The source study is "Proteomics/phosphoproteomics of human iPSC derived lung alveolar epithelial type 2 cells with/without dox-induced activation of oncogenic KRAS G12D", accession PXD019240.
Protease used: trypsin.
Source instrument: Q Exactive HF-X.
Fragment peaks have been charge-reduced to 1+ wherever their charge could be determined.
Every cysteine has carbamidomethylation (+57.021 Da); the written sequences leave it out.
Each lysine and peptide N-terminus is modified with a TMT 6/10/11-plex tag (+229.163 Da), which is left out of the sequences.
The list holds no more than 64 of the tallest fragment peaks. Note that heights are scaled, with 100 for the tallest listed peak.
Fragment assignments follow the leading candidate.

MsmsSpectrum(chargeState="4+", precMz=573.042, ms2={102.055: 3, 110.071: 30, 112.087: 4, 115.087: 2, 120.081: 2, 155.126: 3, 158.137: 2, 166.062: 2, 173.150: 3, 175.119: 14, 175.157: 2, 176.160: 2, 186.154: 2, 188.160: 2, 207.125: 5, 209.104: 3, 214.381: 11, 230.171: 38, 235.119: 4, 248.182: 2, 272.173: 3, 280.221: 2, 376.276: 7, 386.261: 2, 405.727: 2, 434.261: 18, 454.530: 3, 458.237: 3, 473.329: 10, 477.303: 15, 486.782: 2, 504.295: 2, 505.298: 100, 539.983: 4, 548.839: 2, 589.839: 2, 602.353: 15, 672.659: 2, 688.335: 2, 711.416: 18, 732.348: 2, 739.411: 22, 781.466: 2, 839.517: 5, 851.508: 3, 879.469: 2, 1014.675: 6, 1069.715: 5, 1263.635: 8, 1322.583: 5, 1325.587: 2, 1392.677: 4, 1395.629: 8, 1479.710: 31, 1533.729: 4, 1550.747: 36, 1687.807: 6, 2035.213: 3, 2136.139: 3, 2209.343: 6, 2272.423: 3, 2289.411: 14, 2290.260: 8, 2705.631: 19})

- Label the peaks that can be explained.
  y1 +R = 175.12; y4 +GPE = 458.24; y9 = 1263.64; y10 +E = 1392.68; y11 +S = 1479.71; y12 +A = 1550.75; y13 +H = 1687.81; b2 +FG = 434.26; b3 +A = 505.30; b4 +P = 602.35; b5 +H = 739.41; b6++ +A = 405.73; y10-NH3++ = 688.34; y12-NH3 = 1533.73; b7-H2O = 879.47; a3 = 477.30; a5 = 711.42; int. PH-CO = 207.13; int. HA = 209.10; int. PH = 235.12; imm. E = 102.06; imm. H = 110.07; imm. R-NH3 = 112.09; imm. F = 120.08; tag ion = 230.17

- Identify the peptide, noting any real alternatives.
  FGAPHASESCSKNGPER
How sure: 99%
Could also be: nothing close

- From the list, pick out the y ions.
  y1, y4, y9, y10, y11, y12 and y13.